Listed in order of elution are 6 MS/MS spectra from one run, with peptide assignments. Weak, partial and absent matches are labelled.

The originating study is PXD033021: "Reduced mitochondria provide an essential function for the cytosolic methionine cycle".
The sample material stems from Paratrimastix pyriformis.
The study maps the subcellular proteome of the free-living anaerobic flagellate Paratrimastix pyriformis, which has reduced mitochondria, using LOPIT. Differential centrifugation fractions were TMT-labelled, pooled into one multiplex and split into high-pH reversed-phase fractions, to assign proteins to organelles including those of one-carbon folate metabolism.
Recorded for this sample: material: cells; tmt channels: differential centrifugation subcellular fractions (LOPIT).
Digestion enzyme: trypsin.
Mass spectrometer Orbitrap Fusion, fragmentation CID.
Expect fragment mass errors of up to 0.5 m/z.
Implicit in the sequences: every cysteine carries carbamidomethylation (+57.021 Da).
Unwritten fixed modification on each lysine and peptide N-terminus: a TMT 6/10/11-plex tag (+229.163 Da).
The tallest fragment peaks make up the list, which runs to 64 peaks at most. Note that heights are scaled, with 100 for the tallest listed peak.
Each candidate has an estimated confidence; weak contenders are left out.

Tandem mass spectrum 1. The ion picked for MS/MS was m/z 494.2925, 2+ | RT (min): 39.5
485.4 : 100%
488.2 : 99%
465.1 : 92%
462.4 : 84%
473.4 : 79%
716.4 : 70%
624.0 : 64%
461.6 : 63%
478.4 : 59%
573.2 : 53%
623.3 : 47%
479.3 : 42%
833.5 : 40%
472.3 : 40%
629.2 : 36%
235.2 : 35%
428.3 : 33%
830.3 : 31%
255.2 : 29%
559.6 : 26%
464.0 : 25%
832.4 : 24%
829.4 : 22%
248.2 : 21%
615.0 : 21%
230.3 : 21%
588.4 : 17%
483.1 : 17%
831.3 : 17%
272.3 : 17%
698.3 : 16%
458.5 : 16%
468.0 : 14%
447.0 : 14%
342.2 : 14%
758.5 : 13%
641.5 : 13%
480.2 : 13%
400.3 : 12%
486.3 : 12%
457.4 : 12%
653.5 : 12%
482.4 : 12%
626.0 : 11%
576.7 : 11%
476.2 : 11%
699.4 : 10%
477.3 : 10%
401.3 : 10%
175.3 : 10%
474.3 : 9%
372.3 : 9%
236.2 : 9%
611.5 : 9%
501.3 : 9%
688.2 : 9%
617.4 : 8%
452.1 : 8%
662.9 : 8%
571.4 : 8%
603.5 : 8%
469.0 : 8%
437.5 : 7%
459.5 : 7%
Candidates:
1) GITQSPR	45%
2) GLTQSPR	25%
The I/L forms fit the peaks equally well.
Observed mass: 986.570 Da
Matched peaks for the first candidate:
m/z 175.3: y1+
m/z 255.2: y2-NH3+
m/z 272.3: y2+
m/z 342.2: y3-NH3+ or y6-H2O++
m/z 372.3: a2+
m/z 400.3: b2+
m/z 473.4: a3+
m/z 485.4: parent-H2O++
m/z 501.3: b3+
m/z 571.4: y5-NH3+
m/z 588.4: y5+
m/z 629.2: b4+
m/z 716.4: b5+

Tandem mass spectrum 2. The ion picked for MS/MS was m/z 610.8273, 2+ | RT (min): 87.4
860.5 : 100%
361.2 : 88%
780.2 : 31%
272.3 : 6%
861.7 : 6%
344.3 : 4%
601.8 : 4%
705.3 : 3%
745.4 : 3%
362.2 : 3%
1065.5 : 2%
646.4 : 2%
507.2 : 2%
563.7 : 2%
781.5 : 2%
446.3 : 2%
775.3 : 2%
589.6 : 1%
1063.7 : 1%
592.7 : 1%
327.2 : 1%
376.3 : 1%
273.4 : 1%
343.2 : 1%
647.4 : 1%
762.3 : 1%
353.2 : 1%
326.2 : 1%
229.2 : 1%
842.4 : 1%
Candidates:
1) SESLVDWR	75%
Observed mass: 1219.640 Da
Matched peaks:
m/z 344.3: y2-NH3+
m/z 361.2: y2+
m/z 362.2: y2+ M+1
m/z 601.8: parent-H2O++
m/z 646.4: b4+
m/z 647.4: b4+ M+1
m/z 745.4: b5+
m/z 842.4: b6-H2O+
m/z 860.5: b6+
m/z 861.7: b6+ M+1

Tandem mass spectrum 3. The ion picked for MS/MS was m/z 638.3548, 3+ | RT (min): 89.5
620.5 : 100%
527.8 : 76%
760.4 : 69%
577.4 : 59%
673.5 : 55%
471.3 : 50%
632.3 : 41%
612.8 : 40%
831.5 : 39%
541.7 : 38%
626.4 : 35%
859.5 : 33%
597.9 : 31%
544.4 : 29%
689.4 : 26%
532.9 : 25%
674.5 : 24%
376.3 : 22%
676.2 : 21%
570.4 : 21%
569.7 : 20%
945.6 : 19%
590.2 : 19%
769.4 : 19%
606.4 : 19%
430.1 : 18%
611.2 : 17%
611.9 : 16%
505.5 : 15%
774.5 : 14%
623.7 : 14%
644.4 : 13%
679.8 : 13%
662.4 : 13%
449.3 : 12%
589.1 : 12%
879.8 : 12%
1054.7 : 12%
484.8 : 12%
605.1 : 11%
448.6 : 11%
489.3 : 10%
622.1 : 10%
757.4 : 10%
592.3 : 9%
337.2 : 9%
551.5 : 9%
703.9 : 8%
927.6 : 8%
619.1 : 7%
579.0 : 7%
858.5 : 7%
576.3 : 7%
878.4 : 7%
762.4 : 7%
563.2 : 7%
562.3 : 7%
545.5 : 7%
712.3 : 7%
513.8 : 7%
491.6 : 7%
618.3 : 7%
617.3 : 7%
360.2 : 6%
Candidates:
1) LGMIITSHAAVTEQGR	99%
Chemical formula: C79[13C]4H142N23[15N]O25S
Cleavages seen: 11 of 15
Observed mass: 1912.043 Da
Matched peaks:
m/z 360.2: y3+
m/z 471.3: y4-H2O+
m/z 484.8: y9++
m/z 489.3: y4+
m/z 505.5: y14+++
m/z 532.9: b8-H2O++
m/z 541.7: b8++
m/z 577.4: b9++
m/z 579.0: y11++
m/z 590.2: y5+
m/z 612.8: b10++
m/z 626.4: b4-H2O+ or y12-H2O++
m/z 632.3: parent-H2O+++
m/z 644.4: b4+
m/z 662.4: b11++
m/z 689.4: y6+
m/z 703.9: b12-H2O++
m/z 757.4: y14++ or b5+
m/z 760.4: y7+
m/z 831.5: y8+
m/z 858.5: b6+
m/z 927.6: b7-H2O+
m/z 945.6: b7+

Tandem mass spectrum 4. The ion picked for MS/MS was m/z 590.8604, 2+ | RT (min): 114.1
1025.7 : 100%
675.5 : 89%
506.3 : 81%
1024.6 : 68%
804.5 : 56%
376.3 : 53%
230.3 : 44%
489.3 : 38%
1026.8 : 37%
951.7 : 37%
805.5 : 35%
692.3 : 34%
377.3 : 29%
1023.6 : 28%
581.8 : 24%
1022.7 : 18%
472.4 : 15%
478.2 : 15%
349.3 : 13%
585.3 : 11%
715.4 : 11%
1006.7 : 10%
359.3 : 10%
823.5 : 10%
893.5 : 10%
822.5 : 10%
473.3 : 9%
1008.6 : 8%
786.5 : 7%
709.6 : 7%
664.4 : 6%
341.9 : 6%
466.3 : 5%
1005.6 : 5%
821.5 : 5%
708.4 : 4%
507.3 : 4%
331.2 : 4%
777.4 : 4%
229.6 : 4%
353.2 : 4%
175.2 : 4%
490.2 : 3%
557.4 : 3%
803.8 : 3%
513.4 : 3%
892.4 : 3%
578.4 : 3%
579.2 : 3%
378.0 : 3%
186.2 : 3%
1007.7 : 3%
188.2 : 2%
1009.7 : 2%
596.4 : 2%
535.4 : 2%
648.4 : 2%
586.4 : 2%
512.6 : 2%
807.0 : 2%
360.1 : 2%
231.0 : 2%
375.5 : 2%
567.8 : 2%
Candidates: not identified
Observed mass: 1179.706 Da

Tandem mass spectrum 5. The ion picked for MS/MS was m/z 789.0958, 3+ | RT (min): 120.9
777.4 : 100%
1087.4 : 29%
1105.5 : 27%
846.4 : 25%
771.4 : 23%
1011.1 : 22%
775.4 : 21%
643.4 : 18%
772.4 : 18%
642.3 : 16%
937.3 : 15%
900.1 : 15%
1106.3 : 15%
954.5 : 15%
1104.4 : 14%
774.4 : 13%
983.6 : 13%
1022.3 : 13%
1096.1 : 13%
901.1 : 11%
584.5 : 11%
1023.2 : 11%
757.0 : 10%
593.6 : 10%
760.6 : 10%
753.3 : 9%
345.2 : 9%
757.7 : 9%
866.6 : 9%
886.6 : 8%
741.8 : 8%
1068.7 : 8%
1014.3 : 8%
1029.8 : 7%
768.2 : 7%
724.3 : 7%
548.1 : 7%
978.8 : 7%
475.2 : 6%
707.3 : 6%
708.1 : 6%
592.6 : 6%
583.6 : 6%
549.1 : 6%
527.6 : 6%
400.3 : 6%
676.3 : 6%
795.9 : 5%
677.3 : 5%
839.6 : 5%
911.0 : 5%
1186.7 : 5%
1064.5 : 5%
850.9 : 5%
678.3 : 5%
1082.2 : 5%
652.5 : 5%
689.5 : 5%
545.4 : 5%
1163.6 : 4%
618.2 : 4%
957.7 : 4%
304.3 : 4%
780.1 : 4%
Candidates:
1) DISTEAPFTQYLTLRPQR	90%
Chemical formula: C103[13C]4H170N27[15N]O32
Cleavages seen: 8 of 17
Observed mass: 2364.266 Da
Matched peaks:
m/z 345.2: b1+
m/z 400.3: y3+
m/z 545.4: b3+
m/z 741.8: b11++
m/z 760.6: y12++
m/z 775.4: b5+
m/z 795.9: y13++
m/z 846.4: b6+
m/z 911.0: y15++
m/z 954.5: y16++
m/z 983.6: b15++
m/z 1011.1: y17++
m/z 1096.1: b17++

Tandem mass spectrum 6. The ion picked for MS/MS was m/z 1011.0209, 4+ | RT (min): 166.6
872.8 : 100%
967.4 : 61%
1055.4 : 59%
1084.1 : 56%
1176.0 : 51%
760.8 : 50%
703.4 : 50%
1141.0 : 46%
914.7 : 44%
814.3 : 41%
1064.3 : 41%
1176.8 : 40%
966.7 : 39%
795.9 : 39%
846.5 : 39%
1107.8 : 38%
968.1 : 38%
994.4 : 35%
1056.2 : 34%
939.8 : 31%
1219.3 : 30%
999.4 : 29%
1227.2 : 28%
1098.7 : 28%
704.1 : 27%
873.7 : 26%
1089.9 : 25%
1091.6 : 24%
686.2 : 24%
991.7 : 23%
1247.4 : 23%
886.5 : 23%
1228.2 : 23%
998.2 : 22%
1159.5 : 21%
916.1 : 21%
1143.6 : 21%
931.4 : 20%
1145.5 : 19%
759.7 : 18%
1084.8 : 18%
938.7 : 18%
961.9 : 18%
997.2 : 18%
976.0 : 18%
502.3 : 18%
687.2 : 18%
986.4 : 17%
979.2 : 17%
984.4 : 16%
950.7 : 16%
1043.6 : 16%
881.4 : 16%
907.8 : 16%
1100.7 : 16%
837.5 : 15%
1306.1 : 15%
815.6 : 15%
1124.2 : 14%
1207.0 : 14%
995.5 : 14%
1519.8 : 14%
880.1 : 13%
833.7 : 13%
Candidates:
1) VEMQYNPQWLATANGPLAPEATLTQAMAGAAIQAQR	90%
Chemical formula: C174[13C]4H283N48[15N]O54S2
Cleavages seen: 9 of 35
Observed mass: 4040.054 Da
Matched peaks:
m/z 502.3: y4+
m/z 686.2: y6+
m/z 814.3: y8+
m/z 914.7: y18++
m/z 994.4: b6+
m/z 995.5: b6+ M+1
m/z 999.4: y10-NH3+
m/z 1055.4: y21++
m/z 1091.6: b7+
m/z 1098.7: b18-H2O++
m/z 1107.8: b18++
m/z 1141.0: y23++
m/z 1176.0: y24++